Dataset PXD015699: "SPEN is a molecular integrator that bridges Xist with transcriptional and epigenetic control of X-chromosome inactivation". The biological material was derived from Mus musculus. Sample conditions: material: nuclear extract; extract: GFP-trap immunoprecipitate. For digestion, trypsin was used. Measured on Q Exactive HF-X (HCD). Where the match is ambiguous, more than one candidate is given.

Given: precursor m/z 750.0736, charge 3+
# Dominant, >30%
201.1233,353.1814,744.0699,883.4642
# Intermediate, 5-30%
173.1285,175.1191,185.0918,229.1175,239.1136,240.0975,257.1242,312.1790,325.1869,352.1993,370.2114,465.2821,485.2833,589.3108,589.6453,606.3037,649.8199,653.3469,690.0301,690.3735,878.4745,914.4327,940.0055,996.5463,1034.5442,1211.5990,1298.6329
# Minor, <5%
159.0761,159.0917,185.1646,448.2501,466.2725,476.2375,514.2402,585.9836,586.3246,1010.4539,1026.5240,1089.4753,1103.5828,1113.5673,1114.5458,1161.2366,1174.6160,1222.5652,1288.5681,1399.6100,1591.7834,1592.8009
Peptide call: QQLLPELVRNGDEENPLKR [possible]
Neutral mass: 2247.199 Da
Labelled peaks:
y1: 175.1191
b2-H2O: 239.1136
b2-NH3: 240.0975
b2: 257.1242
int NPL: 325.1869
b3-H2O: 352.1993
b3-NH3: 353.1814
b3: 370.2114
b4-H2O: 465.2821
p-H2O^3: 744.0699
y15^2: 883.4642
y16^2: 940.0055
y17^2: 996.5463